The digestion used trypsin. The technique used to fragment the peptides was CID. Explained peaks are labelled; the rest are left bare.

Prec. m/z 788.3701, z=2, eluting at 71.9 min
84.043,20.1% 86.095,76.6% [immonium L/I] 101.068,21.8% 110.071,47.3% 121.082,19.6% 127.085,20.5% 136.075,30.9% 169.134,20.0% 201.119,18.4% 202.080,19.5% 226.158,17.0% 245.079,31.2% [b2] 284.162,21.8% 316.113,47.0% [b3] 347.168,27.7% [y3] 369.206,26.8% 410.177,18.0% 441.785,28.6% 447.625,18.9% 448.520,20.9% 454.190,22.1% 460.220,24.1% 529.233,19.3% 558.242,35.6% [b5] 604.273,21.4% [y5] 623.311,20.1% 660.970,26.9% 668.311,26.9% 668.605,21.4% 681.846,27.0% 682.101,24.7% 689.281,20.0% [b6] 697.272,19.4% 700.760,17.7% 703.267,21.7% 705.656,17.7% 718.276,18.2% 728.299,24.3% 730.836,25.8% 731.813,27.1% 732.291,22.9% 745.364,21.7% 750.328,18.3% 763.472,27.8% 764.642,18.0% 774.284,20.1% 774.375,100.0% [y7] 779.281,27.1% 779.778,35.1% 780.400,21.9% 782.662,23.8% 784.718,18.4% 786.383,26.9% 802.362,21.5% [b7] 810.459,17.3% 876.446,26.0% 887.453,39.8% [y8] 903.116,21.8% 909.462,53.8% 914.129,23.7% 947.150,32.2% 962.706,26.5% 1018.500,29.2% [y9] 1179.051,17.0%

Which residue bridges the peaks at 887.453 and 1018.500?
With a residue mass of 131.040, methionine (M) matches the gap of 131.047.

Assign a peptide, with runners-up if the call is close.
- DEALEMLGIEQGDR	0.99

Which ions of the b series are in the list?
b2, b3, b5, b6 and b7.

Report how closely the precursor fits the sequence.
We calculate m/z 788.3696, so the error is +0.6 ppm.

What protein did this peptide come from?
Methyltransferase domain-containing protein (menG, I3R1C4), residues 35 to 48.